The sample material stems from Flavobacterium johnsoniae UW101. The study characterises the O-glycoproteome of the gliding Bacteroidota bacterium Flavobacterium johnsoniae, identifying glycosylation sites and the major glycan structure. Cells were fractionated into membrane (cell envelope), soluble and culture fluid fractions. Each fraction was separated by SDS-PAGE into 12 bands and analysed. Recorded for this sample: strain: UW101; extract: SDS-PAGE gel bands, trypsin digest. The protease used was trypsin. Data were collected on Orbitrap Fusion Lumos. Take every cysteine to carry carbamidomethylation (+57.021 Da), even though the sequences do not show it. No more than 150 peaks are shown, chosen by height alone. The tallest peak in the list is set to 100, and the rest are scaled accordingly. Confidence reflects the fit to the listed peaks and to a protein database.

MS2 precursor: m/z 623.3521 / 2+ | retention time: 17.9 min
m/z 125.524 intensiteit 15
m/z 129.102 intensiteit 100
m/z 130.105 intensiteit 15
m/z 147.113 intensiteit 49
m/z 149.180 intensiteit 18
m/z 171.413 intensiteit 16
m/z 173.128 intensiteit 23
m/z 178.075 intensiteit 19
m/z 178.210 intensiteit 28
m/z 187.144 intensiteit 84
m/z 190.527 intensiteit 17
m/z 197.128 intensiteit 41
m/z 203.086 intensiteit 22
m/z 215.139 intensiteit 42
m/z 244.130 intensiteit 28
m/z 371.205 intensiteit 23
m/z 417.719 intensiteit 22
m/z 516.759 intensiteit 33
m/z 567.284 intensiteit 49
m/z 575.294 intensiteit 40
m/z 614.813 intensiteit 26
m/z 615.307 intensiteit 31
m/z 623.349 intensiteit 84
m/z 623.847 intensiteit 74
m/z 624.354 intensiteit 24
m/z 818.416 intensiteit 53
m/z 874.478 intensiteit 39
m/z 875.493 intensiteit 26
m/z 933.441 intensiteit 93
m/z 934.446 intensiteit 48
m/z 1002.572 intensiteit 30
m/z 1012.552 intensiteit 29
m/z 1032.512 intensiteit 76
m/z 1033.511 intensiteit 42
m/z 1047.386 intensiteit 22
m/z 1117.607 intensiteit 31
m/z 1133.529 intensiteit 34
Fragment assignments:
m/z 147.113: y1
m/z 371.205: y3
m/z 874.478: y7
m/z 1002.572: y8
m/z 1117.607: y9
m/z 244.130: b2
m/z 875.493: b7
m/z 1012.552: b8
m/z 129.102: y1-18
m/z 623.349: p^2+
m/z 130.105: y1-18 isotope
m/z 623.847: p^2+ isotope
m/z 624.354: p^2+ 2nd isotope
Proposed peptides:
  KDKYQVLHSK 99%
Modified residues: none | Mass error: +1.5 ppm | Bond coverage: 6 of 9 | From protein: Uncharacterized protein (Fjoh_2059, A5FI83) | Protein positions: 2409-2418 | Residues whose order the peaks leave open: Y4-L7
Apparently also in the isolation window: ITVDDKHYQK (2+), giving b2 215.139, y4 575.294, y6 818.416, y7 933.441, y8 1032.512